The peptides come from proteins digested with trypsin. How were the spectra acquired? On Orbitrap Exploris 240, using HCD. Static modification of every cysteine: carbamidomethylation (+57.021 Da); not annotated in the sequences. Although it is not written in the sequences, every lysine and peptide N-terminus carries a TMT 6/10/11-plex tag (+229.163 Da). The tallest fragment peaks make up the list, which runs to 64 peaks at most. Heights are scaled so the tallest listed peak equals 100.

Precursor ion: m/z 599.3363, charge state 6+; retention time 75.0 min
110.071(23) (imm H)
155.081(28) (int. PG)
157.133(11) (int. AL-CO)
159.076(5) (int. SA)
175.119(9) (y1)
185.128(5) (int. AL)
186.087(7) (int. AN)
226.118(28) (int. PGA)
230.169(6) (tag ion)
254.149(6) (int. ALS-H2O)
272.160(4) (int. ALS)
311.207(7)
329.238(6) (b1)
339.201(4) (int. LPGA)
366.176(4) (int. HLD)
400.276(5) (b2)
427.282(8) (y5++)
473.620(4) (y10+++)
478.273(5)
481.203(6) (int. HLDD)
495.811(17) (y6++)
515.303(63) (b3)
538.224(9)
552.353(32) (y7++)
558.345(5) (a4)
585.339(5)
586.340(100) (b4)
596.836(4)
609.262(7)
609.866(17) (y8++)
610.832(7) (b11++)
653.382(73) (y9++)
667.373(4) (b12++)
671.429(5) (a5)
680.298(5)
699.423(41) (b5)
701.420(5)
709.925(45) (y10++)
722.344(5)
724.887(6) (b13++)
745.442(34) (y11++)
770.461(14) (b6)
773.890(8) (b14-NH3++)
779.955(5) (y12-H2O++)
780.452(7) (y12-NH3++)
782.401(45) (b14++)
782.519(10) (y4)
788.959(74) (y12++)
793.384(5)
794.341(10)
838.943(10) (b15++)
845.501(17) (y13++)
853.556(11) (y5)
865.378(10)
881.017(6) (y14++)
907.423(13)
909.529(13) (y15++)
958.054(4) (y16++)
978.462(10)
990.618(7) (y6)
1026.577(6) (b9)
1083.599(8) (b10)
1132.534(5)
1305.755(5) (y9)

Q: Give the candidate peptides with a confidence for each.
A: VADALANAAGHLDDLPGALSALSDLHAHKLR
ID confidence: 99%

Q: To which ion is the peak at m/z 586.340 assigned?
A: The signal at m/z 586.340 is annotated b4: the first 4 residues (VADA), charge 1+.

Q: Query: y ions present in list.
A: y1, y4, y5, y6, y7, y8, y9, y10, y11, y12, y13, y14, y15 and y16.